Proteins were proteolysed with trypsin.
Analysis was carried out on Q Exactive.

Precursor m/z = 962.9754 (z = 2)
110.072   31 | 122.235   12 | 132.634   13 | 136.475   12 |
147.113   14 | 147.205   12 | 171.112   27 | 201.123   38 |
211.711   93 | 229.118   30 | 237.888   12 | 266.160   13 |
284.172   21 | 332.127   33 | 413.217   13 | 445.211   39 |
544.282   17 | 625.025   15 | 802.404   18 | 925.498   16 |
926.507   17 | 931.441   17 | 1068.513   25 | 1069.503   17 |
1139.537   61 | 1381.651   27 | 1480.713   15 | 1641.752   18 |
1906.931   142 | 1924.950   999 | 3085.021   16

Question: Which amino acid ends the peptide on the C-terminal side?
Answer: K = lysine.

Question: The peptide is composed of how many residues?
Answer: Its length is 16 residues.

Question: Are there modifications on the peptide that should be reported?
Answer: The answer is no.

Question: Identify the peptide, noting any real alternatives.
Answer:
  EMALVEIAHELFEEHK (0.99)

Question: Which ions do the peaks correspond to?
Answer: 147.11 (y1), 284.17 (y2), 413.22 (y3), 802.40 (y6), 931.44 (y7), 1068.51 (y8), 1139.54 (y9), 1381.65 (y11), 332.13 (b3), 445.21 (b4), 544.28 (b5), 1641.75 (b14), 266.16 (y2-18), 1924.95 (p), 110.07 (immonium H)

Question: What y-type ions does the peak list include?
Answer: y1, y2, y3, y6, y7, y8, y9 and y11.